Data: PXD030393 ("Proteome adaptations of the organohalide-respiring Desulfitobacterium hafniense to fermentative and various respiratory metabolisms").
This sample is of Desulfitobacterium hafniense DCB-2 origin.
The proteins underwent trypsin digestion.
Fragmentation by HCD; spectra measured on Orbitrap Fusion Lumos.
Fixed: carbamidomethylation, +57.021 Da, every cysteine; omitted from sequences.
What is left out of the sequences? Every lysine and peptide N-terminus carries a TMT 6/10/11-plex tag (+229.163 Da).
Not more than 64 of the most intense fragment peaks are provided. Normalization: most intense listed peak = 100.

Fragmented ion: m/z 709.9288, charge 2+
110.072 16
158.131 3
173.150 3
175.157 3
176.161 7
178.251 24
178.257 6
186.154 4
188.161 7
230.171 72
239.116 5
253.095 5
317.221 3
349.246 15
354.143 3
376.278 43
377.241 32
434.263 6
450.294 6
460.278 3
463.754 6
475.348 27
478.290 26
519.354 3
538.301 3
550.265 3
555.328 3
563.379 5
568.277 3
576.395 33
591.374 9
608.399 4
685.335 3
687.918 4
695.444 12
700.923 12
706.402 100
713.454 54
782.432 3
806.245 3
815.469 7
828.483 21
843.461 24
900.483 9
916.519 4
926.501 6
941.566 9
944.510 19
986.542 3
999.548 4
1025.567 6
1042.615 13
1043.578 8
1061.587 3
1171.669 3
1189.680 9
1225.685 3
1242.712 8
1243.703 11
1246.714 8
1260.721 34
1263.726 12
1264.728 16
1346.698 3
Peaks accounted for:
- 110.072: imm(H)
- 230.171: cleaved tag
- 239.116: internal HT
- 253.095: internal DH
- 349.246: a(1)
- 354.143: internal DHT
- 376.278: y(1)
- 377.241: b(1)
- 450.294: a(2)
- 460.278: b(2)-H2O
- 463.754: b(6)-H2O^2
- 475.348: y(2)
- 478.290: b(2)
- 563.379: a(3)
- 576.395: y(3)
- 591.374: b(3)
- 695.444: y(4)-H2O
- 700.923: precursor-H2O^2
- 706.402: b(4)
- 713.454: y(4)
- 815.469: a(5)
- 828.483: y(5)
- 843.461: b(5)
- 916.519: a(6)
- 926.501: b(6)-H2O
- 941.566: y(6)
- 944.510: b(6)
- 1025.567: b(7)-H2O
- 1042.615: y(7)
- 1043.578: b(7)
Candidate sequences:
  FTLDHTVK	99%
Precursor mass error: +6.7 ppm
Bonds covered: 7 of 7
Source protein: Ribosome biogenesis GTPase A (Dhaf_3753, B8FRK9)
Position in protein: 269-276
Species: Desulfitobacterium hafniense
Stretches of unproven order: none